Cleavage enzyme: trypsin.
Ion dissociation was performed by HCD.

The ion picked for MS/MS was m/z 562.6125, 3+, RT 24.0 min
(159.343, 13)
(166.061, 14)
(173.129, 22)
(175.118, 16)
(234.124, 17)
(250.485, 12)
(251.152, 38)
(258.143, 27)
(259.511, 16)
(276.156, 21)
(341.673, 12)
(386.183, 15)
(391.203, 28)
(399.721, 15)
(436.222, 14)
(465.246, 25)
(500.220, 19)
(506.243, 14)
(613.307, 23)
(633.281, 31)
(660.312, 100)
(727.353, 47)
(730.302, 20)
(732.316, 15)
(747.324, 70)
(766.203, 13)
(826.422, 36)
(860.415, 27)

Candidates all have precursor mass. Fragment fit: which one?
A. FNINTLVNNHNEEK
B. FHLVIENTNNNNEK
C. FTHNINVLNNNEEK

FTHNINVLNNNEEK (C).

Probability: 0.99
Ions assigned: 258.14 = y2-H2O, 276.16 = y2, 386.18 = b3, 500.22 = b4, 613.31 = b5, 633.28 = y5, 727.35 = b6, 730.30 = y6-NH3, 747.32 = y6, 826.42 = b7, 860.42 = y7